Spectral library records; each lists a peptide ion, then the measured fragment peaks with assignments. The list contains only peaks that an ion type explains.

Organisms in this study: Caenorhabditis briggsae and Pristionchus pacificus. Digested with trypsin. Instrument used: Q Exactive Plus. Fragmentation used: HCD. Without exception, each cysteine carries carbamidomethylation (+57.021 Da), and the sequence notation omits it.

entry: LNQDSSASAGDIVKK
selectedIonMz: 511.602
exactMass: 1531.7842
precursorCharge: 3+
MZ: [129.10, 130.09, 131.08, 147.11, 159.08, 175.07, 200.14, 211.11, 228.13, 228.17, 243.11, 244.09, 275.21, 286.14, 330.21, 331.12, 356.20, 358.14, 365.73, 374.28, 409.24, 444.76, 487.36, 488.28, 505.93, 531.79, 589.31, 602.39, 627.27, 644.33, 644.83, 653.34, 659.41, 701.36, 701.84, 710.36, 730.45, 817.48, 888.52, 975.55, 1062.58, 1177.61]
y: [67, 18, 21, 36, 19, 8, 23, 45, 78, 10, 32, 29, 43, 9, 21, 12, 9, 11, 29, 21, 42, 17, 23, 15, 12, 42, 49, 17, 13, 58, 93, 56, 100, 10, 48, 88, 61, 89, 31, 22, 23, 23]
ann: ["y(1)-H2O", "y(1)-NH3", "internal SA-CO", "y(1)", "internal SA", "internal SS", "a(2)", "b(2)-NH3", "b(2)", "internal VK", "internal NQ", "internal QD", "y(2)", "internal GDI", "y(6)++", "internal QDS", "b(3)", "internal NQD", "y(7)++", "y(3)", "y(8)++", "y(9)++", "y(4)", "y(10)++", "prec-NH3+++", "y(11)++", "y(12)++", "y(5)", "b(6)-H2O", "y(13)-H2O++", "y(13)-NH3++", "y(13)++", "y(6)", "y(14)-H2O++", "y(14)-NH3++", "y(14)++", "y(7)", "y(8)", "y(9)", "y(10)", "y(11)", "y(12)"]
How sure: 99%

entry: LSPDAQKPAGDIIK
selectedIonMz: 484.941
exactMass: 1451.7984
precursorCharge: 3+
MZ: [129.10, 130.09, 147.11, 157.10, 173.13, 185.09, 187.07, 200.10, 201.12, 213.09, 260.20, 284.12, 357.21, 373.28, 412.18, 418.23, 421.26, 447.25, 454.23, 483.26, 520.81, 540.28, 545.33, 567.31, 578.32, 616.37, 617.85, 618.34, 626.85, 670.37, 695.41, 713.42, 841.51]
y: [20, 11, 24, 2, 39, 6, 2, 3, 33, 11, 6, 7, 14, 6, 11, 100, 3, 3, 3, 2, 12, 8, 2, 2, 21, 3, 2, 3, 60, 20, 2, 33, 7]
ann: ["y(1)-H2O", "y(1)-NH3", "y(1)", "internal SP-CO", "a(2)", "internal SP", "internal DA", "internal AQ", "b(2)", "internal PD", "y(2)", "internal PDA", "y(7)++", "y(3)", "internal PDAQ", "y(12)+++", "y(8)++", "y(13)+++", "internal PAGDI", "b(10)++", "y(10)++", "internal PDAQK", "y(5)", "internal PAGDII", "y(11)++", "y(6)", "y(12)-H2O++", "y(12)-NH3++", "y(12)++", "y(13)++", "y(7)-H2O", "y(7)", "y(8)"]
How sure: 99%